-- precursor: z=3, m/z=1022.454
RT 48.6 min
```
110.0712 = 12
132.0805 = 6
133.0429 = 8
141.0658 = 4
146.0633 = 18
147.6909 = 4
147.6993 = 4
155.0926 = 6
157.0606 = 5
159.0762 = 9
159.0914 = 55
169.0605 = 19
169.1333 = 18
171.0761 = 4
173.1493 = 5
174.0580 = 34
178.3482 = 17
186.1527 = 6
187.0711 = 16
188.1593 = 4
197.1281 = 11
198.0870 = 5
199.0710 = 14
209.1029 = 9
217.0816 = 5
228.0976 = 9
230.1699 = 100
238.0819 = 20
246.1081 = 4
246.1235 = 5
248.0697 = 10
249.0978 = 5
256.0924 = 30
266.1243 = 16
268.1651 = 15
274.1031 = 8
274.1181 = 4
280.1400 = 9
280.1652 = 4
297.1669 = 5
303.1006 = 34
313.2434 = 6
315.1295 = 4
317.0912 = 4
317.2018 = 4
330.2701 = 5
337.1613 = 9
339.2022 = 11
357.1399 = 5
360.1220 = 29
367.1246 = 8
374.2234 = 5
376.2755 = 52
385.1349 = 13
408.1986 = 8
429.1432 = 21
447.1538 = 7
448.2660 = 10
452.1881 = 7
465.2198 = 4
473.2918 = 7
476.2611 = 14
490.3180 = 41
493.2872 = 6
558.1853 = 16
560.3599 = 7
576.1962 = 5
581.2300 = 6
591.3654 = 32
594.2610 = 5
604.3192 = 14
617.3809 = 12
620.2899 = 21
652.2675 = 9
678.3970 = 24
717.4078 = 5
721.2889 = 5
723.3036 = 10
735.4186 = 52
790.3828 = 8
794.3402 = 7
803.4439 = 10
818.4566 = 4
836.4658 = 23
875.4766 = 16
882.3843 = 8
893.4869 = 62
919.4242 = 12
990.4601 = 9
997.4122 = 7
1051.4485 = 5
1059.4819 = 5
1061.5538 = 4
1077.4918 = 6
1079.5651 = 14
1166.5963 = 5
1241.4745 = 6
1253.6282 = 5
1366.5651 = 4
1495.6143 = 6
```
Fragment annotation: 376.2755 is y1 | 490.3180 is y2 | 591.3654 is y3 | 678.3970 is y4 | 735.4186 is y5 | 836.4658 is y6 | 893.4869 is y7 | 1079.5651 is y8 | 1166.5963 is y9 | 1253.6282 is y10 | 174.0580 is b1 | 303.1006 is b2 | 360.1220 is b3 | 447.1538 is b4 | 576.1962 is b5 | 1051.4485 is b10 | 473.2918 is y2-NH3 | 717.4078 is y5-H2O | 818.4566 is y6-H2O | 875.4766 is y7-H2O | 1061.5538 is y8-H2O | 429.1432 is b4-H2O | 558.1853 is b5-H2O | 146.0633 is a1 | 141.0658 is internal-AS-H2O | 159.0762 is internal-AS | 169.0605 is internal-EG-H2O | 169.1333 is internal-PV-CO | 187.0711 is internal-EG | 197.1281 is internal-PV | 199.0710 is internal-SE-H2O | 209.1029 is internal-AH | 217.0816 is internal-SE | 228.0976 is internal-TGS-H2O | 246.1081 is internal-TGS | 246.1235 is internal-SW-CO | 248.0697 is internal-SC[+57.0215] | 256.0924 is internal-EGS-H2O | 266.1243 is internal-HQ | 268.1651 is internal-PVA | 274.1031 is internal-EGS | 274.1181 is internal-SW | 280.1400 is internal-AAH | 315.1295 is internal-QGE | 337.1613 is internal-AHQ | 339.2022 is internal-PVAA | 408.1986 is internal-AAHQ | 452.1881 is internal-HQGE | 476.2611 is internal-PVAAH | 604.3192 is internal-PVAAHQ | 110.0712 is immonium H | 133.0429 is immonium C(cam) | 159.0914 is immonium W | 230.1699 is whole tag
Best candidate: [+42.0106]-MEGSEPVAAHQGEEASC[+57.0215]SSWGTGSTNK[+229.1629]
Confidence in the match: almost certain, 99%
PTMs: acetylation on the N-terminus, carbamidomethylation on C17 and a TMT 6/10/11-plex tag on K27
Calculated mass: 3064.3341 Da
Share of listed intensity explained: 75%
Cleavages seen: 16 of 26
Measured neutral mass: 3064.340 Da

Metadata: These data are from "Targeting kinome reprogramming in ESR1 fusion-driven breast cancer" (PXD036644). Species in the dataset: Homo sapiens and Mus musculus. Recorded for this sample: material: patient-derived xenograft tumor; clinical group: ER-positive breast cancer; fraction: 05. Cleaved with trypsin. For these measurements the instrument was LTQ Orbitrap and fragmentation was done by HCD.